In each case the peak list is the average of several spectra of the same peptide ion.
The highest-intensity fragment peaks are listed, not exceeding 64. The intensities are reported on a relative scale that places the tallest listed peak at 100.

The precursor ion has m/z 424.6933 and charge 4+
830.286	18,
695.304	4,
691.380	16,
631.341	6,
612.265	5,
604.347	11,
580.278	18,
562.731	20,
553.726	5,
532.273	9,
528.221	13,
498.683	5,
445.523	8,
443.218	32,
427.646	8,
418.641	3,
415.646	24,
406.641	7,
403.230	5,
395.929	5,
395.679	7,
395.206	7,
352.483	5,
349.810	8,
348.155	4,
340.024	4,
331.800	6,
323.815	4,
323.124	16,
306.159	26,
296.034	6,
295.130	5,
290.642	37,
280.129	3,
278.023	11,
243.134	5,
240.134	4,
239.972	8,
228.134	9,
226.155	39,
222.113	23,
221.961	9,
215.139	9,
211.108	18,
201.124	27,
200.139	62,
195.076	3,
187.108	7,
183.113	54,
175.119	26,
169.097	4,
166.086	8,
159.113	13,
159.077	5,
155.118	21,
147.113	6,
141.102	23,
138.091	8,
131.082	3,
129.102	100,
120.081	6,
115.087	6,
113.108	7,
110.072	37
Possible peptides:
#1 NLEVC[+57.0215]PKC[+57.0215]DHHMR, very high
Monoisotopic mass: 1694.7440 Da | Matched intensity: 32% | Bond coverage: 6 of 12 | Protein: Acetyl-coenzyme A carboxylase carboxyl transferase subunit beta (accD, P0A9Q5) | Taxon: Escherichia coli
Identified fragments: H immonium at 110.072 | y1 at 175.119 | a2 at 200.139 | b2-17 at 211.108 | y3^2 at 222.113 | b2 at 228.134 | y4^2 at 290.642 | y2 at 306.159 | y5^2 at 348.155 | y3 at 443.218 | y4 at 580.278 | y5 at 695.304

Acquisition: Taxon: Escherichia coli. The technique used to fragment the peptides was HCD.